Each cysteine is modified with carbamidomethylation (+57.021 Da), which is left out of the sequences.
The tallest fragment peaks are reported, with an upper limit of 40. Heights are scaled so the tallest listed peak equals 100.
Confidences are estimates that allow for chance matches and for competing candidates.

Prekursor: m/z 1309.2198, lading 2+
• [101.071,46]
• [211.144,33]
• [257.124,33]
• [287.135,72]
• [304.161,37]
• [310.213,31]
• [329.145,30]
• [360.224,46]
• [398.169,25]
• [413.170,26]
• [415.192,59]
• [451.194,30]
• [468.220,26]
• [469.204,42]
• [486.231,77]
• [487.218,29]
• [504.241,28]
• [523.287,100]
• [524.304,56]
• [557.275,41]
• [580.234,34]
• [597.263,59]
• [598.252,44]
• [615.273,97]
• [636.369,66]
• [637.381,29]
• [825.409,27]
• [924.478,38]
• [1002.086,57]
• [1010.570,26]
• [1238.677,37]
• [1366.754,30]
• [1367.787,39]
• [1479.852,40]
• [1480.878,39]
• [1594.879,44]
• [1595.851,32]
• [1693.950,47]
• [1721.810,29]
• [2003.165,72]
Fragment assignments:
360.224 y3
523.287 y4
636.369 y5
1010.570 y8
1238.677 y10
1479.852 y12
1594.879 y13
1693.950 y14
2003.165 y17
1002.086 y17^2
287.135 b3
415.192 b4
486.231 b5
615.273 b6
825.409 b8
924.478 b9
398.169 b4-NH3
468.220 b5-H2O
469.204 b5-NH3
597.263 b6-H2O
598.252 b6-NH3
211.144 internal-PL
257.124 internal-QQ
310.213 internal-PLV
329.145 internal-QAE
524.304 internal-PLVVD
101.071 Q immonium
First choice: TGQQAEPLVVDLKDLFQVIYNVK (near certain, 99%)
Calculated mass: 2616.4163 Da | Precursor mass error: +3.3 ppm | Share of listed intensity explained: 76% | Backbone bonds with an ion: 13 of 22 | Taxon: Homo sapiens | Stretches of unproven order: T1-Q3, P7-L8, L12-K13, D14-L15, F16-V18, N21-K23

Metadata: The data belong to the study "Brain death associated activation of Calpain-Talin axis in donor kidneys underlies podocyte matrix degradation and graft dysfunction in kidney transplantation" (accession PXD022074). The sample material stems from Homo sapiens. Sample details: run type: fraction series; material: kidney cortex biopsy, pooled; fraction: gel slice 11. The peptides result from digestion with trypsin. Acquisition instrument: Q Exactive HF.